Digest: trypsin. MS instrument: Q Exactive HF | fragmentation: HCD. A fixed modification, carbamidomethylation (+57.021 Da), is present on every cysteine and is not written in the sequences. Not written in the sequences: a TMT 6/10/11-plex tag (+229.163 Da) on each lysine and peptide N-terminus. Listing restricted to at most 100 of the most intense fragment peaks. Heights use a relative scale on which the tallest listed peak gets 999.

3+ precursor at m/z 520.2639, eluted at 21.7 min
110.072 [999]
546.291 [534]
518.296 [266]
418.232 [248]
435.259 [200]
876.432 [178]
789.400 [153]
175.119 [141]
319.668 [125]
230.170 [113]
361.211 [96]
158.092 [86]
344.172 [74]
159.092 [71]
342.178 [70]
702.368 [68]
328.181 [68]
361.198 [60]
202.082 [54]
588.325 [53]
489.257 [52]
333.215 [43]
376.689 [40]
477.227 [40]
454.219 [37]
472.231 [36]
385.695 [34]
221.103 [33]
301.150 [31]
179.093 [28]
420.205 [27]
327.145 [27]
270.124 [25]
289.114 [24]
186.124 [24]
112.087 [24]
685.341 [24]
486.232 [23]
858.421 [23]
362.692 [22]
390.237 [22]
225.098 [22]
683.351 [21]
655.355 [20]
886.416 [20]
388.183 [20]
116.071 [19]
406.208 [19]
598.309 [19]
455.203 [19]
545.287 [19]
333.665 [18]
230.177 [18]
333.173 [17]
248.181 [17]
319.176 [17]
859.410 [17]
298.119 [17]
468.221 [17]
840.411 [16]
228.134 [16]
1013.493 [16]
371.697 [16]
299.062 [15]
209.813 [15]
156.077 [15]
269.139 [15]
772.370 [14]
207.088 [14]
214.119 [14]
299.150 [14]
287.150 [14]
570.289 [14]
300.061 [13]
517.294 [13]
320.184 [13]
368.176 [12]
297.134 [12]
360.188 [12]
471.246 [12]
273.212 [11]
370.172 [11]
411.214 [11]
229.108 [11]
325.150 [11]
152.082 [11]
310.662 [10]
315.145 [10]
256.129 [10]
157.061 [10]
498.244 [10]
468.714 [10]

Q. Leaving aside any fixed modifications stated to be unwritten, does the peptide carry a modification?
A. No modifications to list.

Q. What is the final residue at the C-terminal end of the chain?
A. Arginine (R)

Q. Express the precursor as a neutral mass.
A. (m/z − 1.00728) × 3 = 1557.770 Da.

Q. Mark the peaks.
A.
y1+	175.119
y2+	361.198
y3+	489.257
y4+	588.325
y5+	702.368
y6+	789.400
y7+	876.432
y8+	1013.493
b1+	361.211
b2+	418.232
b3+	546.291
b4+	683.351
b4++	342.178
b5++	385.695
b7++	486.232
y1-NH3+	158.092
y2-NH3+	344.172
y3-H2O+	471.246
y3-NH3+	472.231
y5-NH3+	685.341
y6-NH3+	772.370
y7-H2O+	858.421
y7-NH3+	859.410
y8-H2O++	498.244
b4-H2O++	333.173
b4-NH3++	333.665
b5-H2O++	376.689
b6-H2O++	420.205
b7-H2O++	477.227
a1+	333.215
a2+	390.237
a3+	518.296
a4+	655.355
int NV-CO	186.124
int SN	202.082
int HS-H2O	207.088
int NV	214.119
int HS	225.098
int VQ	228.134
int QW-CO	287.150
int SSN	289.114
int SNV	301.150
int QW	315.145
int SSNV	388.183
imm. H	110.072
imm. R-NH3	112.087
imm. W	159.092
tag ion	230.170

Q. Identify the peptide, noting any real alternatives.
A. MGQHSSNVQWR
Probability: 0.99

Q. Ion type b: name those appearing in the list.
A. b1, b2, b3, b4, b5 and b7.

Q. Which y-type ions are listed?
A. y1, y2, y3, y4, y5, y6, y7 and y8.